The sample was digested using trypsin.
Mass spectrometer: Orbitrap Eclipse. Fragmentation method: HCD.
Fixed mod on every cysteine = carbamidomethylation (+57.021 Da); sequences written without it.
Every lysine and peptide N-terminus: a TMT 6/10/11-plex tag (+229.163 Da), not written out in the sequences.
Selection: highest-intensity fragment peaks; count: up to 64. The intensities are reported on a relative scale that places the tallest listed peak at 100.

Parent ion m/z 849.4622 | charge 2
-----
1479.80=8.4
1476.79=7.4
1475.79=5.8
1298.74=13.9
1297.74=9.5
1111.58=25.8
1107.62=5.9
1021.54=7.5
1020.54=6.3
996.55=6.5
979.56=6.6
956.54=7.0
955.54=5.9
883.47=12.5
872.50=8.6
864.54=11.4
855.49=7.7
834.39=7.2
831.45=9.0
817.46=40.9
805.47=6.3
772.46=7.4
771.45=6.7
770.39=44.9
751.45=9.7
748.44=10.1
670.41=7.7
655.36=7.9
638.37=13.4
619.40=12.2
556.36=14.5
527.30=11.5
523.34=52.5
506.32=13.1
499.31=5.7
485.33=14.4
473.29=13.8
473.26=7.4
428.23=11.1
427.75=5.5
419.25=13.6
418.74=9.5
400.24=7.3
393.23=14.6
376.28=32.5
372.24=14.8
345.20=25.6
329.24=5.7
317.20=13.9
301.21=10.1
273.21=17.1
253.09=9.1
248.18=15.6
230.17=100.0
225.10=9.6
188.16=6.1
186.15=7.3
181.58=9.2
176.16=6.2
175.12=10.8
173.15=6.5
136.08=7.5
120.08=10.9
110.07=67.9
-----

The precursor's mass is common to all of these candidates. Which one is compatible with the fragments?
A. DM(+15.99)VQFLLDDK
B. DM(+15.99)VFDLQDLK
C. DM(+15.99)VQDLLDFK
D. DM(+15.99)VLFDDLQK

C; DM(+15.99)VQDLLDFK.

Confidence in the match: 99%
Labelled peaks:
ion	m/z
F immonium	120.08
whole tag	230.17
a1	317.20
b1	345.20
y1	376.28
b2-CH4SO	428.23
y2-NH3	506.32
y2	523.34
b3-CH4SO	527.30
y3	638.37
b4-CH4SO	655.36
y4	751.45
b5-CH4SO	770.39
parent-CH4SO++	817.46
b5	834.39
y5	864.54
b6-CH4SO	883.47
y6	979.56
b7-CH4SO	996.55
y7	1107.62
b8-CH4SO	1111.58